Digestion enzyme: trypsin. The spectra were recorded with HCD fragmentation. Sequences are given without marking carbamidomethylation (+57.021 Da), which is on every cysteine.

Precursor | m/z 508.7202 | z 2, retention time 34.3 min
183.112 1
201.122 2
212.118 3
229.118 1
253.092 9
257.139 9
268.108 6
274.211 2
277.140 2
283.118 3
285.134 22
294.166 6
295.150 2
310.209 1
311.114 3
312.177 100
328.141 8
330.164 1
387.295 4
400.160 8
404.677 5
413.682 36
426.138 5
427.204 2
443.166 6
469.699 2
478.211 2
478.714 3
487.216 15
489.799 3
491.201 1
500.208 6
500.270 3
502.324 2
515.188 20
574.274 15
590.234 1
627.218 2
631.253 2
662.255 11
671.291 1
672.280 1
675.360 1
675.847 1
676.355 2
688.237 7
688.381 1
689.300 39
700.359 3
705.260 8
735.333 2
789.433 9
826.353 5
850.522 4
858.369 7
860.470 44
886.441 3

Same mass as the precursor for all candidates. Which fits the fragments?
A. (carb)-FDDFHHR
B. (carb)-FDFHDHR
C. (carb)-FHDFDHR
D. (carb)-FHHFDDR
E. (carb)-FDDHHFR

C
b and y ions matched to peaks: 4 for A, 6 for B, 10 for C, 4 for D and 2 for E.

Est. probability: 99%
Identified fragments: 312.18 is y2 | 689.30 is y5 | 413.68 is y6^2+ | 515.19 is HDFD internal | 574.27 is y4 | 253.09 is HD internal | 328.14 is b2 | 400.16 is HDF internal | 705.26 is b5 | 443.17 is b3 | 294.17 is y2-18 | 500.21 is p-17^2+ | 404.68 is y6-18^2+ | 826.35 is y6 | 427.20 is y3 | 295.15 is y2-17 | 590.23 is b4 | 671.29 is y5-18